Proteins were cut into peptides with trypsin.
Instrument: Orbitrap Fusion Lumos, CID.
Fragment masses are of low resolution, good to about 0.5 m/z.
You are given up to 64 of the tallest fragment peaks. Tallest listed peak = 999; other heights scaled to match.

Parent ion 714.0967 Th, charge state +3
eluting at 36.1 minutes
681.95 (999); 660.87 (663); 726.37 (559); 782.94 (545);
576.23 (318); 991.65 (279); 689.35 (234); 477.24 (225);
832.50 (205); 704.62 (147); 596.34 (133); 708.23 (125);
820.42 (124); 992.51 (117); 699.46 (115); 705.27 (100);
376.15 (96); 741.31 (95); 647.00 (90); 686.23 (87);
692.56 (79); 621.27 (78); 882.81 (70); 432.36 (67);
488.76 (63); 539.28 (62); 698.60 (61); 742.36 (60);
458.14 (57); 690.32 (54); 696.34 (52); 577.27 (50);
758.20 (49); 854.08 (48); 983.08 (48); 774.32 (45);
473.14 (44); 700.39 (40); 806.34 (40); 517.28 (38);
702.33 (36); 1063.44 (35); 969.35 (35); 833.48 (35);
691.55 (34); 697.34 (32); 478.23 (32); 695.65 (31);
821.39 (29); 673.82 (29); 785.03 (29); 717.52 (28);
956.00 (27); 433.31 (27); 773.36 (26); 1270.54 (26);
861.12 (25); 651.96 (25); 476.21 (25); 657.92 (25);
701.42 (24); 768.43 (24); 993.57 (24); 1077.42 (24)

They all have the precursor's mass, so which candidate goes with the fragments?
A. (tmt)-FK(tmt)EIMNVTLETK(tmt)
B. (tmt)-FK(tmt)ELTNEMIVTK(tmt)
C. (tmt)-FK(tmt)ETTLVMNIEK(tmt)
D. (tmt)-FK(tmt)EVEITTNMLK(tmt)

B.

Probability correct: 99%
Fragment matches:
m/z 660.87: b7++
m/z 726.37: b8++
m/z 782.94: b9++
m/z 576.23: y3+
m/z 689.35: y4+
m/z 477.24: y2+
m/z 832.50: b10++
m/z 596.34: b6++
m/z 708.23: precursor-H2O+++
m/z 820.42: y5+
m/z 376.15: y1+
m/z 488.76: b4++
m/z 539.28: b5++
m/z 690.32: y4+ 13C
m/z 577.27: y3+ 13C
m/z 1063.44: y7+
m/z 478.23: y2+ 13C
m/z 821.39: y5+ 13C